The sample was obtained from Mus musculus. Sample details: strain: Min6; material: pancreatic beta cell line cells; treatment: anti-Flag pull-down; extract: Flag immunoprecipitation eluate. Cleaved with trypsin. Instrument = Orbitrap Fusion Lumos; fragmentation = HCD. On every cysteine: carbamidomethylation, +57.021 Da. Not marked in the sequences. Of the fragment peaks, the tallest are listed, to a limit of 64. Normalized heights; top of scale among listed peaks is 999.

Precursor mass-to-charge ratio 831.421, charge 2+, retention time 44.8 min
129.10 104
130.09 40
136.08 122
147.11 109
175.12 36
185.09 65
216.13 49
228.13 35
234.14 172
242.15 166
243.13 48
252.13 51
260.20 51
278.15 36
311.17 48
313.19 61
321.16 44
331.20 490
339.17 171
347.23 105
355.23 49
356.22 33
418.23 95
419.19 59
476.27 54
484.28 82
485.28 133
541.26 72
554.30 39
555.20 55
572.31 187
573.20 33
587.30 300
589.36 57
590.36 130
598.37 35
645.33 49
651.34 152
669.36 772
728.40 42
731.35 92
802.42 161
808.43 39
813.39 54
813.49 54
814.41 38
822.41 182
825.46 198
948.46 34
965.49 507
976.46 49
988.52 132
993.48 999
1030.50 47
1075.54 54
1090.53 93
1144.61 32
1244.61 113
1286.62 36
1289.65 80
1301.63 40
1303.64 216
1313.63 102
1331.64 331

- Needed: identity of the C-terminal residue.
  It is lysine (K).

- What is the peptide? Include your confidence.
  #1 RAMLDSGVYPPGSPSK, secure

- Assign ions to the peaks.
  129.10  y1-H2O
130.09  y1-NH3
136.08  immonium Y
147.11  y1
185.09  int(SP)
216.13  y2-H2O
234.14  y2
252.13  int(PPG)
313.19  y3-H2O
331.20  y3
339.17  int(PPGS)
418.23  y4
554.30  y6-H2O
572.31  y6
587.30  b5
651.34  y7-H2O
669.36  y7
731.35  b7
813.39  b8-NH3
814.41  y8-H2O
822.41  parent-H2O++
965.49  a9
976.46  b9-NH3
993.48  b9
1075.54  y11
1090.53  b10
1244.61  b12
1286.62  y13-NH3
1303.64  y13
1313.63  b13-H2O
1331.64  b13

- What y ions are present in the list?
  y1, y2, y3, y4, y6, y7, y11 and y13.